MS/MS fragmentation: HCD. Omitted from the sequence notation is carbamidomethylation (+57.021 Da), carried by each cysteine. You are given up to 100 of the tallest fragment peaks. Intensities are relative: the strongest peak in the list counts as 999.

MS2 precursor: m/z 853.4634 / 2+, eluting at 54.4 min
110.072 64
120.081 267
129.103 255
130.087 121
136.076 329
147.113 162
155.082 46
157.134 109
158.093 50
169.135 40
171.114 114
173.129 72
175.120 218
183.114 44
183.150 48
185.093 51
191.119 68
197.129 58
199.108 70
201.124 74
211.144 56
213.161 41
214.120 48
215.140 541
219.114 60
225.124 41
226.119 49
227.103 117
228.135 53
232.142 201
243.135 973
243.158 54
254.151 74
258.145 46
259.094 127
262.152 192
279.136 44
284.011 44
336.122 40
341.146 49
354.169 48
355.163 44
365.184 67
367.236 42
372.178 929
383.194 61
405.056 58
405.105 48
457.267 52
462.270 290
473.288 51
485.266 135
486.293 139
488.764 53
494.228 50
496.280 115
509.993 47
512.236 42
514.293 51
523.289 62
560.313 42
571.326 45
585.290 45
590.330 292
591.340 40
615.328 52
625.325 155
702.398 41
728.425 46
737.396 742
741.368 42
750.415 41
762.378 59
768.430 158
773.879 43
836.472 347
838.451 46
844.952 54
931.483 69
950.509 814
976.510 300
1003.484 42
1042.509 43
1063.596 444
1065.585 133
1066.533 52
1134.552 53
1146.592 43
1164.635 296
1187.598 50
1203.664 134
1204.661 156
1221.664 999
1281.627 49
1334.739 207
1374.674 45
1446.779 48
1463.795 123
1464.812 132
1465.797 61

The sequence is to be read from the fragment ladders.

The uncharged mass of the precursor at m/z 853.4634 (2+) is 1704.912 Da.

Beginning at water plus a proton (19.018), read the y ions from the C-terminus:
y1 175.120: +156.102 = R
y2 262.152: +87.032 = S
y4 462.270: +200.118 = maybe L/I + S, or T + V; order not shown
y5 590.330: +128.060 = Q
y6 737.396: +147.066 = F
y7 836.472: +99.076 = V
y8 950.509: +114.037 = N
y9 1063.596: +113.087 = L/I
y10 1164.635: +101.039 = T
y11 1221.664: +57.029 = G
y12 1334.739: +113.075 = L/I
y13 1463.795: +129.056 = E
Last y ion to whole peptide (MH+): 242.12 = maybe E + L/I, or K + N; order not shown

From a start of one proton (1.007), the b ions read from the N-terminal end:
b2 243.135: +242.128 = maybe E + L/I, or K + N; order not shown
b3 372.178: +129.043 = E
b4 485.266: +113.088 = L/I

Result: <gap 242.128>ELGTLNVFQ<gap 200.118>SR, incomplete where a mass is shown. Any L could be I.

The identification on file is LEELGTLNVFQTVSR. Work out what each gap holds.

242.128 = LE (calculated 242.127)
200.118 = TV (calculated 200.116)
Calculated mass 1704.905 Da; observed 1704.912 Da.

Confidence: near certain, 99%
Assignments:
y1 175.120
y2 262.152
y4 462.270
y5 590.330
y6 737.396
y7 836.472
y8 950.509
y9 1063.596
y10 1164.635
y11 1221.664
y12 1334.739
y13 1463.795
b2 243.135
b3 372.178
b4 485.266
y1-NH3 158.093
y9-H2O 2+ 523.289
y11-H2O 1203.664
y13-NH3 1446.779
b2-H2O 225.124
b3-H2O 354.169
b6-H2O 625.325
a2 215.140
a4 457.267
parent-NH3 2+ 844.952
LG internal 171.114
TV-CO internal 173.129
TV-H2O internal 183.114
TV internal 201.124
NV internal 214.120
LN internal 228.135
EE internal 259.094
immonium F 120.081
y11-H2O isotope 1204.661